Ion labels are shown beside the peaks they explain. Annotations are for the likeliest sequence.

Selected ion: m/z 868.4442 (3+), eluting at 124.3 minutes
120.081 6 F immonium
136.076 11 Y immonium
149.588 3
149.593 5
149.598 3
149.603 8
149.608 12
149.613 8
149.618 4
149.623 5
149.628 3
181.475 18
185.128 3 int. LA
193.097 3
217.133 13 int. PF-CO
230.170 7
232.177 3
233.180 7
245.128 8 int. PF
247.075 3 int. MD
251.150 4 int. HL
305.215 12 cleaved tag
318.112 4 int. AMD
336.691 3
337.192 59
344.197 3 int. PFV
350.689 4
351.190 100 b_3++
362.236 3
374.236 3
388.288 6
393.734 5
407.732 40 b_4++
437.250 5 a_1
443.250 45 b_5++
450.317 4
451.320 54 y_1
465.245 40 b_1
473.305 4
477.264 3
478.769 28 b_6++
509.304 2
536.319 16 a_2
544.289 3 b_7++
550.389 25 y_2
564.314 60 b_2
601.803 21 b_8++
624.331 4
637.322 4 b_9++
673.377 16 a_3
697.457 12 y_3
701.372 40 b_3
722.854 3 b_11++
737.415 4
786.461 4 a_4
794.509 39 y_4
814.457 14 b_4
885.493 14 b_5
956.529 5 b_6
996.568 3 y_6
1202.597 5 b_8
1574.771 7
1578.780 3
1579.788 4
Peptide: (tmtpro)-C(cam)VHLAAMDANGYSDPFVK(tmtpro) (99%)
Theoretical neutral mass: 2602.3169 Da; Error: -2.4 ppm; Matched intensity: 76%; Cleavages seen: 15 of 17

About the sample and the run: Species listed for the study: Homo sapiens and Mus musculus. Urea lysis, reduction and alkylation, methanol-chloroform precipitation, Lys-C/trypsin digestion, TMTpro 16-plex labelling, high-pH reverse-phase fractionation into 20 pooled fractions, LC-MS/MS on an Orbitrap Eclipse. Experimental condition: run type: fraction series; material: hippocampus; tmt channels: wild type and Crbn knockout mice (4 each); fraction: 14. Cleavage enzyme: trypsin. Acquired on Orbitrap Eclipse with HCD.